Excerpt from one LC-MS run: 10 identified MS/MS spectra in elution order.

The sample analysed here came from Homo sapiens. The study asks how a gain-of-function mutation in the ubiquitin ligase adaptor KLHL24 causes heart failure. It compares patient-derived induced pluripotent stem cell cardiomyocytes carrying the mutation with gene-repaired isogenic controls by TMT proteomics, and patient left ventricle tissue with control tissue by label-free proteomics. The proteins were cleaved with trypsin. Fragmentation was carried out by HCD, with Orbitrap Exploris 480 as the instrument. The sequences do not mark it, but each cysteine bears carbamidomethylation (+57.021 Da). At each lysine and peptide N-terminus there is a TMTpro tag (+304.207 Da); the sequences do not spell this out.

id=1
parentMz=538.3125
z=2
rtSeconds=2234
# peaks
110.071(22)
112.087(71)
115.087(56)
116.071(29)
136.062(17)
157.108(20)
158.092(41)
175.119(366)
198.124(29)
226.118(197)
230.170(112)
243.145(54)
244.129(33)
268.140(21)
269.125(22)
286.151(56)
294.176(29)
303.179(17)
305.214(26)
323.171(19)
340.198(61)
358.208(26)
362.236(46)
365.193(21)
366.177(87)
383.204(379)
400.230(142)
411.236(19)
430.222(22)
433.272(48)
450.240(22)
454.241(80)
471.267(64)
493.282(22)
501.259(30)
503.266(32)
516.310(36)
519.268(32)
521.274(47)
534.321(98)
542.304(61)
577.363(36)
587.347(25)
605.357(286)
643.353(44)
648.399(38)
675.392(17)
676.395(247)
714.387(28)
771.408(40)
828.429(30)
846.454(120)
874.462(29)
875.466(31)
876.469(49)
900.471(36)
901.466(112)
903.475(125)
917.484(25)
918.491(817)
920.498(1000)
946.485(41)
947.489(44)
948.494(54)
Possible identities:
1. GATAAPQR: 99%
Elemental formula: C39[13C]7H79N13[15N]2O14
Error: -0.2 ppm
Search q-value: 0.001
Explained peaks: 112.087 = imm. R-NH3, 157.108 = y(1)-H2O+, 158.092 = y(1)-NH3+, 175.119 = y(1)+, 226.118 = int(ATA-H2O), 244.129 = int(ATA), 286.151 = y(2)-NH3+, 303.179 = y(2)+, 305.214 = whole tag, 362.236 = b(1)+, 383.204 = y(3)-NH3+, 400.230 = y(3)+, 433.272 = b(2)+, 454.241 = y(4)-NH3+, 471.267 = y(4)+, 516.310 = b(3)-H2O+, 534.321 = b(3)+, 542.304 = y(5)+, 577.363 = a(4)+, 587.347 = b(4)-H2O+, 605.357 = b(4)+, 643.353 = y(6)+, 648.399 = a(5)+, 676.395 = b(5)+, 714.387 = y(7)+

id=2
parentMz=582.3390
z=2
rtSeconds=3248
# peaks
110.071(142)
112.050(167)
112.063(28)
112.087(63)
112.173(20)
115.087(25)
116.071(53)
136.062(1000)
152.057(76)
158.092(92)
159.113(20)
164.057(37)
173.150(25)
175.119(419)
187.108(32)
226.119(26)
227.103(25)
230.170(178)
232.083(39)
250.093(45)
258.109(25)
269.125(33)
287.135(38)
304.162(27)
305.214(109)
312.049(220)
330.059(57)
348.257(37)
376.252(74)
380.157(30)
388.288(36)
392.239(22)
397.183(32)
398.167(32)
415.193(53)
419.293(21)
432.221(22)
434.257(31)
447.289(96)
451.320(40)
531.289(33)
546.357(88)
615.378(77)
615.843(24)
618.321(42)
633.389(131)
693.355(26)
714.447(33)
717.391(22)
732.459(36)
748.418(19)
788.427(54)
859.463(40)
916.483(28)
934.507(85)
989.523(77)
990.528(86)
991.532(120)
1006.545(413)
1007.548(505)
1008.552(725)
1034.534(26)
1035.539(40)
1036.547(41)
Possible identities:
1. AAVSVQER: 99%
Elemental formula: C43[13C]7H87N13[15N]2O16
Error: +0.3 ppm
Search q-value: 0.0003
Explained peaks: 112.087 = imm. R-NH3, 158.092 = y(1)-NH3+, 175.119 = y(1)+, 287.135 = y(2)-NH3+, 304.162 = y(2)+, 305.214 = whole tag, 348.257 = a(1)+, 376.252 = b(1)+, 415.193 = y(3)-NH3+, 419.293 = a(2)+, 432.221 = y(3)+, 447.289 = b(2)+, 531.289 = y(4)+, 546.357 = b(3)+, 615.378 = b(4)-H2O+, 618.321 = y(5)+, 633.389 = b(4)+, 714.447 = b(5)-H2O+, 717.391 = y(6)+, 732.459 = b(5)+, 788.427 = y(7)+

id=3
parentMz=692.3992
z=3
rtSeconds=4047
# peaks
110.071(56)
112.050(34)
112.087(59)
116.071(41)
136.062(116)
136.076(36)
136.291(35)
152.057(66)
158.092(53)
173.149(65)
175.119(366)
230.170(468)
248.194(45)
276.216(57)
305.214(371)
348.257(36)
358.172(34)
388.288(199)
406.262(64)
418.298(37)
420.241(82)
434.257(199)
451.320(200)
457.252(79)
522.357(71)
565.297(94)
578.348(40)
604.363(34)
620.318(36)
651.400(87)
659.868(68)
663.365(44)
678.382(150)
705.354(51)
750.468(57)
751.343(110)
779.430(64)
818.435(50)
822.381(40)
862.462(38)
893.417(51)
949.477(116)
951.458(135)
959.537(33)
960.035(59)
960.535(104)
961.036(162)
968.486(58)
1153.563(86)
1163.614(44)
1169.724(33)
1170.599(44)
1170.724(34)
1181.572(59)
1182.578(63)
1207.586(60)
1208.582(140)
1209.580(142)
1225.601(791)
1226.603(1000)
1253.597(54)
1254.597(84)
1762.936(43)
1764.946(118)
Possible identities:
1. DSEDAAKVEAK: 90%
Elemental formula: C71[13C]21H154N16[15N]6O30
Error: +1.4 ppm
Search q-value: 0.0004
Explained peaks: 305.214 = whole tag, 420.241 = b(1)+, 451.320 = y(1)+, 522.357 = y(2)+, 651.400 = y(3)+, 663.365 = b(7)++, 750.468 = y(4)+, 751.343 = b(4)+, 822.381 = b(5)+, 893.417 = b(6)+
Looks chimeric with: EMLTTQAER [z=2] - 175.119 = y(1)+, 565.297 = b(2)+, 678.382 = b(3)+, 705.354 = y(6)+, 779.430 = b(4)+, 818.435 = y(7)+, 949.477 = y(8)+

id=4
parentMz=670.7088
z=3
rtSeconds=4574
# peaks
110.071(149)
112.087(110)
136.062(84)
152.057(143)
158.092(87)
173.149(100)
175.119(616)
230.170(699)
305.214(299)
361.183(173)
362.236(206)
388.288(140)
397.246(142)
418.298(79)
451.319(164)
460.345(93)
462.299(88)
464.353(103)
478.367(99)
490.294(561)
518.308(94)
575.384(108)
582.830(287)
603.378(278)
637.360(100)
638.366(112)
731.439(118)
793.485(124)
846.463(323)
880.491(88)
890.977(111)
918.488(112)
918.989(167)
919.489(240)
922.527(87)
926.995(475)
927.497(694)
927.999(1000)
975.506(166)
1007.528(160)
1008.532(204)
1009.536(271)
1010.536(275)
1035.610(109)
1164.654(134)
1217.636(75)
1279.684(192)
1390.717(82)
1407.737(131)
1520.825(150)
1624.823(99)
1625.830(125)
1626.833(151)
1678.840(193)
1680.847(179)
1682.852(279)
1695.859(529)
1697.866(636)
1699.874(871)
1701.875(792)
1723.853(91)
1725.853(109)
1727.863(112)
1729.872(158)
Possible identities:
1. GQLQDELEKGER: 99%
Elemental formula: C73[13C]14H146N20[15N]4O29
Error: +0.4 ppm
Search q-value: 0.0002
Explained peaks: 112.087 = imm. R-NH3, 158.092 = y(1)-NH3+, 175.119 = y(1)+, 305.214 = whole tag, 361.183 = y(3)+, 362.236 = b(1)+, 397.246 = y(4)++, 462.299 = a(2)+, 490.294 = b(2)+, 518.308 = y(6)++, 575.384 = a(3)+, 582.830 = y(7)++, 603.378 = b(3)+, 731.439 = b(4)+, 793.485 = y(4)+, 846.463 = b(5)+, 922.527 = y(5)+, 975.506 = b(6)+, 1035.610 = y(6)+, 1164.654 = y(7)+, 1217.636 = b(8)+, 1279.684 = y(8)+, 1390.717 = y(9)-NH3+, 1407.737 = y(9)+, 1520.825 = y(10)+

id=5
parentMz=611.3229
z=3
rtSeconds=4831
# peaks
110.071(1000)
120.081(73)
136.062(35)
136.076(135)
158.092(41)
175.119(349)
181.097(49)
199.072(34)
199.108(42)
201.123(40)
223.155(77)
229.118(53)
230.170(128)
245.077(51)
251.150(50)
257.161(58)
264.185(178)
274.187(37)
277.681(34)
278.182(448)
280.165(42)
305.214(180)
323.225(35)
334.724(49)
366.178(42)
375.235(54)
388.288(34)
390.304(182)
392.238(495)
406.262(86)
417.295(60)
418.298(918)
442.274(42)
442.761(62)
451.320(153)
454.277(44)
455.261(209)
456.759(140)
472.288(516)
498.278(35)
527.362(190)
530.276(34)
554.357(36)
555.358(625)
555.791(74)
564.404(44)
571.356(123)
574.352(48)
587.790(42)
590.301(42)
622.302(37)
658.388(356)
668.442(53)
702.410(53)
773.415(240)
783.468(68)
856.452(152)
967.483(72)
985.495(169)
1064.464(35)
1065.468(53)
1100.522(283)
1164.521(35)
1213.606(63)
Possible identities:
1. LHIDEM[Oxidation]DSVPTVR: 99%
Elemental formula: C72[13C]7H131N19[15N]2O26S
Error: -0.1 ppm
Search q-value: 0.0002
Explained peaks: 110.071 = imm. H, 158.092 = y(1)-NH3+, 175.119 = y(1)+, 181.097 = int(PT-H2O), 199.108 = int(PT), 201.123 = int(TV), 223.155 = int(HI-CO), 229.118 = int(ID), 245.077 = int(DE), 251.150 = int(HI), 257.161 = y(2)-NH3+, 274.187 = y(2)+, 278.182 = b(2)++, 305.214 = whole tag, 334.724 = b(3)++, 366.178 = int(HID), 375.235 = y(3)+, 390.304 = a(1)+, 392.238 = b(4)++, 418.298 = b(1)+, 454.277 = y(4)-H2O+, 455.261 = y(4)-NH3+, 456.759 = b(5)++, 472.288 = y(4)+, 527.362 = a(2)+, 530.276 = b(6)++, 555.358 = b(2)+, 571.356 = y(5)+, 587.790 = b(7)++, 622.302 = b(8)-H2O++, 658.388 = y(6)+, 668.442 = b(3)+, 773.415 = y(7)+, 783.468 = b(4)+, 856.452 = y(8)-CH4SO+, 985.495 = y(9)-CH4SO+, 1100.522 = y(10)-CH4SO+, 1164.521 = y(10)+, 1213.606 = y(11)-CH4SO+

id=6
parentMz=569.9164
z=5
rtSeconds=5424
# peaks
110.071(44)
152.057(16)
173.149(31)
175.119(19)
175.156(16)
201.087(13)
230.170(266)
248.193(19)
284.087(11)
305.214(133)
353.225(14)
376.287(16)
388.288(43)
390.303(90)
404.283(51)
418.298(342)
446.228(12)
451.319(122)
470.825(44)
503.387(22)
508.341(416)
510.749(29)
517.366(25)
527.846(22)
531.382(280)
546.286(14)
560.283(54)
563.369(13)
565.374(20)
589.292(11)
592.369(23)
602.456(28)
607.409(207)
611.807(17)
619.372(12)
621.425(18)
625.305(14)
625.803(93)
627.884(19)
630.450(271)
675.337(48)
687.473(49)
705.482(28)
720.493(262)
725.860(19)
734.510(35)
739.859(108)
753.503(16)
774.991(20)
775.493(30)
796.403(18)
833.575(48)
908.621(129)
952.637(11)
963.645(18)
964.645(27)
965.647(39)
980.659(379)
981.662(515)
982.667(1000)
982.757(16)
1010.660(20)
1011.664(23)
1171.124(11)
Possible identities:
1. EERGDEVMVELAENGKK: 90%
Elemental formula: C103[13C]21H208N26[15N]6O40S
Error: -0.6 ppm
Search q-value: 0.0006
Explained peaks: 305.214 = whole tag, 446.228 = b(5)++, 451.319 = y(1)+, 470.825 = y(3)++, 510.749 = b(6)++, 527.846 = y(4)++, 560.283 = b(7)++, 592.369 = y(5)++, 619.372 = y(6)-NH3++, 625.803 = b(8)++, 627.884 = y(6)++, 675.337 = b(9)++, 739.859 = b(10)++, 796.403 = b(11)++

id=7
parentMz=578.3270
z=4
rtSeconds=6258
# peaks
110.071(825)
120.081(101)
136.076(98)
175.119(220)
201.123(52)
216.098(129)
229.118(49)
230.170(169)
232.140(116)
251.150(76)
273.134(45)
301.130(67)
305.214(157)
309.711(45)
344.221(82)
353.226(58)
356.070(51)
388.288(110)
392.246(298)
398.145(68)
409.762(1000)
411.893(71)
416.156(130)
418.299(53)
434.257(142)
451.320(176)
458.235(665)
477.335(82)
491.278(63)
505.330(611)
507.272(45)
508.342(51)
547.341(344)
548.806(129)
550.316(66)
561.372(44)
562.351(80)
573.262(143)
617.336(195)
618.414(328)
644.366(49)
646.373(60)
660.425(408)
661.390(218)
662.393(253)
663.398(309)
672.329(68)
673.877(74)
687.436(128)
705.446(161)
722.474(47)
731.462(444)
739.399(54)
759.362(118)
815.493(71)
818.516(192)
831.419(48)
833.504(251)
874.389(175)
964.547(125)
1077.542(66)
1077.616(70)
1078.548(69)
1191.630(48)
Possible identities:
1. SLLSQMLHYDPNKR: 99%
Elemental formula: C90[13C]14H170N24[15N]4O28S
Error: -1.0 ppm
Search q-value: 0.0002
Explained peaks: 110.071 = imm. H, 136.076 = imm. Y, 175.119 = y(1)+, 201.123 = int(LS), 216.098 = int(SQ), 251.150 = int(LH), 273.134 = int(HY-CO), 301.130 = int(HY), 305.214 = whole tag, 392.246 = b(1)+, 409.762 = y(4)++, 411.893 = y(7)+++, 416.156 = int(HYD), 477.335 = a(2)+, 505.330 = b(2)+, 548.806 = y(6)++, 617.336 = y(7)++, 618.414 = b(3)+, 673.877 = y(8)++, 687.436 = b(4)-H2O+, 705.446 = b(4)+, 739.399 = y(9)++, 815.493 = b(5)-H2O+, 818.516 = y(4)+, 833.504 = b(5)+, 964.547 = b(6)+

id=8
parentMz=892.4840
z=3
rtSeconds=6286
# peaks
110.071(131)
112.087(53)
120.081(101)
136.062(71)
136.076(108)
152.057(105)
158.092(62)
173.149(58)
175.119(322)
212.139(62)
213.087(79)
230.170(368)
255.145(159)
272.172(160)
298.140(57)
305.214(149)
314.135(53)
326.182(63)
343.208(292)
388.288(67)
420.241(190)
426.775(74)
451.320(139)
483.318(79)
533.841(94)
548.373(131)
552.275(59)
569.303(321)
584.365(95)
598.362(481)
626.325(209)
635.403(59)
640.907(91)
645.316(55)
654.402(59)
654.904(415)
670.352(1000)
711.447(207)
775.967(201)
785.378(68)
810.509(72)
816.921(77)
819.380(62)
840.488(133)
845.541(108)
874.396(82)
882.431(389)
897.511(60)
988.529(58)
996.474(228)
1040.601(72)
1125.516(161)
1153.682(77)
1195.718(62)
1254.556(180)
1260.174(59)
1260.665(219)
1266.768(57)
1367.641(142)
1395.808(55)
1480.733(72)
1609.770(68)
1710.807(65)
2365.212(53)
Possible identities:
1. DKLTELLEENPDTPEAPR: 99%
Elemental formula: C104[13C]14H193N25[15N]4O40
Error: -0.3 ppm
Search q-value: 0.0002
Explained peaks: 112.087 = imm. R-NH3, 158.092 = y(1)-NH3+, 175.119 = y(1)+, 213.087 = int(PD), 255.145 = y(2)-NH3+, 272.172 = y(2)+, 298.140 = int(PEA), 305.214 = whole tag, 314.135 = int(PDT), 326.182 = y(3)-NH3+, 343.208 = y(3)+, 420.241 = b(1)+, 426.775 = b(2)++, 483.318 = b(3)++, 533.841 = b(4)++, 552.275 = y(5)-NH3+, 569.303 = y(5)+, 598.362 = b(5)++, 654.904 = b(6)++, 670.352 = y(6)+, 711.447 = b(7)++, 775.967 = b(8)++, 785.378 = y(7)+, 840.488 = b(9)++, 882.431 = y(8)+, 897.511 = b(10)++, 996.474 = y(9)+, 1125.516 = y(10)+, 1195.718 = b(5)+, 1254.556 = y(11)+, 1367.641 = y(12)+, 1480.733 = y(13)+, 1609.770 = y(14)+, 1710.807 = y(15)+

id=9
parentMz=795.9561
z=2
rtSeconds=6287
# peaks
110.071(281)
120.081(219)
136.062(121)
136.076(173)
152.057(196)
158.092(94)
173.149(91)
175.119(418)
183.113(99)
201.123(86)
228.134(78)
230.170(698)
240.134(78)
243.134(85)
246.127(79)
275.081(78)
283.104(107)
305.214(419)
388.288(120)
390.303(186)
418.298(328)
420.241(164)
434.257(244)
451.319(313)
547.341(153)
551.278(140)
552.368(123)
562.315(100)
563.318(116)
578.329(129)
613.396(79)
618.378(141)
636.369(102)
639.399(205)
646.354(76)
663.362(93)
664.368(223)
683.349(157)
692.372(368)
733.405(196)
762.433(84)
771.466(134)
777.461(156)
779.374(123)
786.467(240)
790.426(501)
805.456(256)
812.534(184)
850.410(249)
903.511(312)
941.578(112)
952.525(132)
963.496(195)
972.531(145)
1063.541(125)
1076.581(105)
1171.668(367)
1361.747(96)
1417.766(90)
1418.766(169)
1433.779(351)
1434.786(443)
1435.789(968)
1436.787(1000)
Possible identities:
1. DTEEALLINLR: 90%
Elemental formula: C63[13C]7H120N16[15N]2O23
Error: +1.7 ppm
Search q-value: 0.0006
Explained peaks: 158.092 = y(1)-NH3+, 175.119 = y(1)+, 305.214 = whole tag, 420.241 = b(1)+, 779.374 = b(4)+, 812.534 = y(7)+, 850.410 = b(5)+, 941.578 = y(8)+, 963.496 = b(6)+, 1076.581 = b(7)+, 1171.668 = y(10)+

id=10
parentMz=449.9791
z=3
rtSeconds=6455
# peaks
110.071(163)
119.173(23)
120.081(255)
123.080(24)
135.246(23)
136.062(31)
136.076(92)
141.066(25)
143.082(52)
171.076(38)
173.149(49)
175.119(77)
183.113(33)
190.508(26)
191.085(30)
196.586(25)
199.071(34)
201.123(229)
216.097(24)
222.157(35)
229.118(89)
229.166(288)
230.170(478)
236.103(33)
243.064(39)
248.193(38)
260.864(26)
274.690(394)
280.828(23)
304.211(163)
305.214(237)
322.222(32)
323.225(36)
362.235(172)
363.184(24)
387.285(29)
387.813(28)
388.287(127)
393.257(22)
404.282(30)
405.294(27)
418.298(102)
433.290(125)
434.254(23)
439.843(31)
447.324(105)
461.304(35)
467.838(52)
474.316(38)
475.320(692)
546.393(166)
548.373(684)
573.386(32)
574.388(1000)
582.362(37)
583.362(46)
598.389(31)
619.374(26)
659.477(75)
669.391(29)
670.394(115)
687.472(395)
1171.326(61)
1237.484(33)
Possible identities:
1. GLVLLPK: 85%
Elemental formula: C52[13C]14H116N10[15N]4O14
Error: +0.6 ppm
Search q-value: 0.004
Explained peaks: 274.690 = y(2)++, 305.214 = whole tag, 362.235 = b(1)+, 447.324 = a(2)+, 475.320 = b(2)+, 546.393 = a(3)+, 548.373 = y(2)+, 574.388 = b(3)+, 659.477 = a(4)+, 687.472 = b(4)+